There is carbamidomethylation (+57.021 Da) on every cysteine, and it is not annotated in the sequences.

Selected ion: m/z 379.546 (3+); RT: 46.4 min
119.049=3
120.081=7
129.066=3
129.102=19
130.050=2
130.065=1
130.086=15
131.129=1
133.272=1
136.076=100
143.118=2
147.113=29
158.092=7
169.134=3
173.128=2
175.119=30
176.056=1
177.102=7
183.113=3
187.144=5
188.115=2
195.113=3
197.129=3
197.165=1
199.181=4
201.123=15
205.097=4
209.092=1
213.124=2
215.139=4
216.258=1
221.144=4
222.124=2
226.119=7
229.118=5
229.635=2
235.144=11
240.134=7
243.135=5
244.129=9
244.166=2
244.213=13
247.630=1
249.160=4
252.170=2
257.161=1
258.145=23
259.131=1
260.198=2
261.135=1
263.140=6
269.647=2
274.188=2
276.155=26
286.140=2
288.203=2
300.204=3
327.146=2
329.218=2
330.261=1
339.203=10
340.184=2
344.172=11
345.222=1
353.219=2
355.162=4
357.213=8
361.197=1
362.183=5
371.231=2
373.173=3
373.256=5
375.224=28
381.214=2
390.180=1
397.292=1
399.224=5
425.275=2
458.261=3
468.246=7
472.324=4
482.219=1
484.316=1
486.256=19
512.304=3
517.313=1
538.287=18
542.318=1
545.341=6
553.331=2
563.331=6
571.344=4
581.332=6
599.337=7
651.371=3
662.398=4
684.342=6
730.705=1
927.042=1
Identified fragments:
* 129.102 = y1-H2O
* 130.086 = y1-NH3
* 136.076 = immonium Y
* 147.113 = y1
* 188.115 = y3++
* 201.123 = internal VE-CO
* 215.139 = internal IE-CO
* 226.119 = b2-H2O
* 229.118 = internal VE
* 235.144 = internal YV-CO
* 243.135 = internal IE
* 244.129 = b2
* 258.145 = y2-H2O
* 259.131 = y2-NH3
* 261.135 = y4-NH3++
* 263.140 = internal YV
* 269.647 = y4++
* 276.155 = y2
* 329.218 = a3
* 339.203 = b3-H2O
* 340.184 = b3-NH3
* 353.219 = internal KIE-H2O
* 357.213 = b3
* 371.231 = internal KIE
* 375.224 = y3
* 458.261 = a4
* 468.246 = b4-H2O
* 484.316 = internal KIEL
* 486.256 = b4
* 538.287 = y4
* 571.344 = a5
* 581.332 = b5-H2O
* 599.337 = b5
* 651.371 = y5
Match: DKIELYVEK
Estimated confidence: very strong
Also possible: n/a
Theoretical neutral mass: 1135.6125 Da | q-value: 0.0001 | Protein match: 40S ribosomal protein S3 (EHI_146340, C4LT02) | Position in protein: 96-104 | Taxon: Entamoeba histolytica | Order taken from the database: D1-K2

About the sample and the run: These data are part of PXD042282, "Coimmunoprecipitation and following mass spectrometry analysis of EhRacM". This sample is of Entamoeba histolytica HM-1:IMSS origin. Experimental condition: strain: HM-1:IMSS; material: trophozoites; genotype: empty vector (pEhEx-HA mock); treatment: DSP crosslinking; medium: BIS medium; extract: anti-HA co-immunoprecipitation eluate. Protease: trypsin. Acquisition instrument: Orbitrap Fusion Lumos.